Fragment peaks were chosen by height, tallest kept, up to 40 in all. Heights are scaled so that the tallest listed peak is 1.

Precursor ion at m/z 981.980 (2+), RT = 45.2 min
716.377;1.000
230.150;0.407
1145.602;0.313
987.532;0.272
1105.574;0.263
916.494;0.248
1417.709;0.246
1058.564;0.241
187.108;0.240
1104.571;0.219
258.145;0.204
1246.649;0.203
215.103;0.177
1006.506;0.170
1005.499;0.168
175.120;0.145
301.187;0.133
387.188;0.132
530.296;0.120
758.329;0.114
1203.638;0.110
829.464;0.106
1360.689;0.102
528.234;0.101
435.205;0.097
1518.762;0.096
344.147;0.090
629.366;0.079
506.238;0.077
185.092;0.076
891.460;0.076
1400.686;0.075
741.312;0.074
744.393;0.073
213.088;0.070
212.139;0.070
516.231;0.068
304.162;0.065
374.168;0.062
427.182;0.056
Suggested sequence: DVETTGNTSAASIPLAMER
Estimated probability: 99%
Calculated mass: 1961.9364 Da; Share of listed intensity explained: 60%; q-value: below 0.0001; Taxon: Streptomyces peucetius; Measured neutral mass: 1961.945 Da; Residues the ladder does not order: D1-V2, P14-L15
Peak labels: 175.120 y(1), 187.108 a(2), 215.103 b(2), 304.162 y(2), 344.147 b(3), 374.168 TTGN internal, 427.182 b(4)-H2O, 435.205 y(3), 506.238 y(4), 528.234 b(5)-H2O, 716.377 y(6), 829.464 y(7), 916.494 y(8), 987.532 y(9), 1058.564 y(10), 1145.602 y(11), 1246.649 y(12), 1360.689 y(13), 1400.686 y(14)-NH3, 1417.709 y(14), 1518.762 y(15)

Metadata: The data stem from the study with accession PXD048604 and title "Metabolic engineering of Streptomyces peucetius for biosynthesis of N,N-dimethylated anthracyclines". Species: Streptomyces peucetius subsp. caesius. The sample was digested using trypsin. Data were collected with HCD fragmentation on Q Exactive HF.